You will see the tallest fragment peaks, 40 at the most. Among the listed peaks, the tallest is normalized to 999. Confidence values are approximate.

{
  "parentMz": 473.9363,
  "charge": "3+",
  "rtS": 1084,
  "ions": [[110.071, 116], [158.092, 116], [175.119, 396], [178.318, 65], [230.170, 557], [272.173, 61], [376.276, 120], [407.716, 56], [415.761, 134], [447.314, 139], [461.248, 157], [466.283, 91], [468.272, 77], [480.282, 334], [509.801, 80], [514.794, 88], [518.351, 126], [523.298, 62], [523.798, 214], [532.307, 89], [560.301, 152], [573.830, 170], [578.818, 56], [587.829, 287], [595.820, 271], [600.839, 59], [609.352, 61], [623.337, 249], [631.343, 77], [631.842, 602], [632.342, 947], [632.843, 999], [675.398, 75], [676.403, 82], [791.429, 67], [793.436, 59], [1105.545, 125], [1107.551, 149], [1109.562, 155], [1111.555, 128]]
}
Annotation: intact tag (230.170); y1 (175.119); b5++ (480.282); b7++ (587.829); b6++ (523.798); y4 (461.248); y8++ (560.301); b4++ (415.761); y1-NH3 (158.092); b6-H2O++ (514.794); b7-H2O++ (578.818)
Possible sequences: {"[TMT6plex]-AGDK[TMT6plex]ESQAR": "99%"}
Modified residues: a TMT 6/10/11-plex tag on the N-terminus and a TMT 6/10/11-plex tag on K4 | Precursor error: -0.9 ppm | Intensity explained: 32% | Protein match: Plexin-D1 (PLXND1, Q9Y4D7) | Protein positions: 307-315 | Taxon: Homo sapiens | Measured neutral mass: 1418.787 Da

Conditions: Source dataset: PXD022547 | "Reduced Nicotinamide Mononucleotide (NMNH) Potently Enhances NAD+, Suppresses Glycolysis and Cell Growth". Sample from Homo sapiens. The proteins had been digested by trypsin. Spectra from Orbitrap Fusion Lumos, fragmentation method HCD.